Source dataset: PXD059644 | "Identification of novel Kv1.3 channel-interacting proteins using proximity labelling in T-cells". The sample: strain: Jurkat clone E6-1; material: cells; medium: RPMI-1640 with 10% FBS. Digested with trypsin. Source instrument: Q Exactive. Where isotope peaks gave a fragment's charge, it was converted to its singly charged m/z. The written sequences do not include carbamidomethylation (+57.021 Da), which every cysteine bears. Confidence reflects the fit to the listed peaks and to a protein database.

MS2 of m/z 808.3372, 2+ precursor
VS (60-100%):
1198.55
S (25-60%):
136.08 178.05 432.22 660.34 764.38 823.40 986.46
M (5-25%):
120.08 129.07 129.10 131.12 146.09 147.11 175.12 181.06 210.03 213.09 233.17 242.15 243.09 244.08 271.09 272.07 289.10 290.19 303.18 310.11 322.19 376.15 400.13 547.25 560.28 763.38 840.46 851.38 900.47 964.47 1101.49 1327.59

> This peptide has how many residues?
Residues: 13.

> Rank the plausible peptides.
  QCEPDYYLDEAGR: 99%

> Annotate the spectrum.
* 129.07 = internal AG
* 136.08 = Y immonium
* 175.12 = y1
* 213.09 = internal PD
* 271.09 = b2-H2O
* 272.07 = b2-NH3
* 289.10 = b2
* 303.18 = y3
* 376.15 = internal PDY
* 400.13 = b3-H2O
* 432.22 = y4
* 547.25 = y5
* 660.34 = y6
* 823.40 = y7
* 986.46 = y8
* 1101.49 = y9
* 1198.55 = y10
* 1327.59 = y11

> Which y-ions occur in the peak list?
y1, y3, y4, y5, y6, y7, y8, y9, y10 and y11.

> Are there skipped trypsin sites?
Count: 0.

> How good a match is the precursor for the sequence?
Against the calculated m/z of 808.3383, the error is -1.4 ppm.